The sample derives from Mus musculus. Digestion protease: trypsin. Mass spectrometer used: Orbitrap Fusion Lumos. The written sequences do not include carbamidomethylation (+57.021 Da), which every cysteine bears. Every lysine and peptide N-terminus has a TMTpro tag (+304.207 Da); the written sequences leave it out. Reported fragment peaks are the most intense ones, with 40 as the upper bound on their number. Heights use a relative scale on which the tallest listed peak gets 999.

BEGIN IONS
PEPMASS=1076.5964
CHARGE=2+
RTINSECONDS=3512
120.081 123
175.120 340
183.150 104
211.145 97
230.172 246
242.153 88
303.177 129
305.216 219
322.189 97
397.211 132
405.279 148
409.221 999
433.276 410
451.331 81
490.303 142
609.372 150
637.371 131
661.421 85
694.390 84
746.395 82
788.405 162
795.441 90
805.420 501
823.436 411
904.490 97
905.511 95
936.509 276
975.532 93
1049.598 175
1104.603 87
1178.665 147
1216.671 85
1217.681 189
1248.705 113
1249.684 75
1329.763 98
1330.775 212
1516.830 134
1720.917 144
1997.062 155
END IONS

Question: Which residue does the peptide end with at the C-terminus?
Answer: Arginine (R)

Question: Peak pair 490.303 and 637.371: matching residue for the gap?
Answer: Between the peaks lies a gap of 147.068, matching phenylalanine (F), for which the residue mass is 147.068.

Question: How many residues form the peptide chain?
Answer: Peptide length = 17 residues.

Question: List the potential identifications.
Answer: QGFGELLQAVPLADSFR [0.99]

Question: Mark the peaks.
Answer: immonium F (120.08), y1 (175.12), int PL-CO (183.15), int PL (211.15), int LQ (242.15), intact tag (305.22), y2 (322.19), int PLAD (397.21), a1 (405.28), y3 (409.22), b1 (433.28), b2 (490.30), a3 (609.37), b3 (637.37), b4 (694.39), y7-NH3 (788.41), a5 (795.44), y7 (805.42), b5 (823.44), y8 (904.49), b6 (936.51), y9 (975.53), b7 (1049.60), y11 (1216.67), b9 (1248.71), y12 (1329.76)

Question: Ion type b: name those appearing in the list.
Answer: b1, b2, b3, b4, b5, b6, b7 and b9.

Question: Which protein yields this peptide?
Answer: DNA repair nuclease/redox regulator APEX1 (Apex1, P28352), residues 237 to 253.

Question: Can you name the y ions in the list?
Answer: y1, y2, y3, y7, y8, y9, y11 and y12.

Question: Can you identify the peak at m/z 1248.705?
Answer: m/z 1248.705 is identified as b9, representing the first 9 residues (QGFGELLQA), charge 1+.